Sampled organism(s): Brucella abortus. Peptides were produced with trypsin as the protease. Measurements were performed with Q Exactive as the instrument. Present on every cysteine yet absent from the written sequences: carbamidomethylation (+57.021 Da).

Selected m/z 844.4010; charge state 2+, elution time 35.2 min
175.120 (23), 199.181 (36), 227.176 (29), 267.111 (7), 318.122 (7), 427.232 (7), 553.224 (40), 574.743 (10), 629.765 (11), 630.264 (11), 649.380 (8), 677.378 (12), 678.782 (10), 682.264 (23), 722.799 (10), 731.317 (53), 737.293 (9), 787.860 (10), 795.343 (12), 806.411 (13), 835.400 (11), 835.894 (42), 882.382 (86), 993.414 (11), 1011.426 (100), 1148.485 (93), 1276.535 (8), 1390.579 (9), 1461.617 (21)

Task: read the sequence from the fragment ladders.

The precursor m/z of 844.4010 at charge 2+ translates to a neutral mass of 1686.787 Da.

y series, reading in from the C-terminus, initial value water plus a proton (19.018):
y1 175.120: +156.102 = R
y ion 553.224: +378.104 = a gap, not read here
y ion 682.264: +129.040 = E
y ion 795.343: +113.079 = L/I
y ion 882.382: +87.039 = S
y ion 1011.426: +129.044 = E
y ion 1148.485: +137.059 = H
y ion 1276.535: +128.050 = Q
y ion 1390.579: +114.044 = N
y ion 1461.617: +71.038 = A
Step from the final y ion to the whole peptide (MH+): 226.18 = tentatively L/I + L/I

b series read N-terminus first; origin at a proton (1.007):
b2 227.176: +226.169 = tentatively L/I + L/I
b ion 677.378: +450.202 = a gap, not read here
b ion 806.411: +129.033 = E

These singly charged ions give only part of the sequence: (226.169 Da)ANQHESLE(378.104 Da)R. Any L could be I.

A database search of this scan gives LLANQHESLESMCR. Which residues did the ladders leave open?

- LL: calculated 226.168, observed 226.169
- SMC[Carbamidomethyl]: calculated 378.103, observed 378.104
The whole peptide comes to 1686.782 Da, against 1686.787 measured.

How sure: secure
Identified fragments: y1 at 175.120; y4 at 553.224; y5 at 682.264; y6 at 795.343; y7 at 882.382; y8 at 1011.426; y9 at 1148.485; y9(2+) at 574.743; y10 at 1276.535; y11 at 1390.579; y12 at 1461.617; y12(2+) at 731.317; y13(2+) at 787.860; b2 at 227.176; b6 at 677.378; b7 at 806.411; y2-NH3 at 318.122; y8-H2O at 993.414; y10-H2O(2+) at 629.765; y10-NH3(2+) at 630.264; y12-NH3(2+) at 722.799; a2 at 199.181; a6 at 649.380; precursor-H2O(2+) at 835.400; precursor-NH3(2+) at 835.894; int(HE) at 267.111; int(LANQ) at 427.232